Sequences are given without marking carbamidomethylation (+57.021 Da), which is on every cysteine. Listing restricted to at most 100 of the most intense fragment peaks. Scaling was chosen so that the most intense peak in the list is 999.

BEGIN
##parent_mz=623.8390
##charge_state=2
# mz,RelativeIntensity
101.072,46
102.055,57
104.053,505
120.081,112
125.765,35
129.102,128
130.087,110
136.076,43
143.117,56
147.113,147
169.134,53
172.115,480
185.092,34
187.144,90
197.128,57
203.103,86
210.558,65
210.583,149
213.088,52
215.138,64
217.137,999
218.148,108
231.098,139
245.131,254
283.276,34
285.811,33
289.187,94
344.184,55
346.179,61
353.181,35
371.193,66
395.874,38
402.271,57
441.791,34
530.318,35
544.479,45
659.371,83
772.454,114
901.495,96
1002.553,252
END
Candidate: MLTELEQLAAK
P(correct): 0.99
Formula: C54H95N13O18S
Theoretical neutral mass: 1245.6639 Da
Error: -0.3 ppm
Share of listed intensity explained: 75%
Backbone bonds with an ion: 8 of 10
From protein: ATPase (H16_A2973, Q0K7H2)
Position in protein: 1-11
Species: Cupriavidus necator
Precursor neutral mass: 1245.663 Da
Order not shown by the fragments: M1-L2, E6-Q7
Labelled peaks: 147.113 = y1, 218.148 = y2, 289.187 = y3, 402.271 = y4, 659.371 = y6, 772.454 = y7, 901.495 = y8, 1002.553 = y9, 245.131 = b2, 346.179 = b3, 129.102 = y1-H2O, 130.087 = y1-NH3, 217.137 = a2, 187.144 = internal-LT-CO, 197.128 = internal-LT-H2O, 203.103 = internal-TE-CO, 213.088 = internal-TE-H2O, 215.138 = internal-LT, 231.098 = internal-TE, 344.184 = internal-LTE, 353.181 = internal-LEQ-H2O, 371.193 = internal-LEQ, 101.072 = Q immonium, 102.055 = E immonium, 104.053 = M immonium

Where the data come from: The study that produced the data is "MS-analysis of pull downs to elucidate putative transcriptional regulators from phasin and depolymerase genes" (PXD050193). Derived from Cupriavidus necator H16. Recorded for this sample: strain: Re2058/pCB113 (derived from H16); material: promoter pull-down eluate from crude protein extract; medium: mineral salts medium with canola oil and urea; treatment: promoter DNA pull-down. Protease used: trypsin. Run on Q Exactive HF. Fragment peaks have been charge-reduced to 1+ wherever their charge could be determined.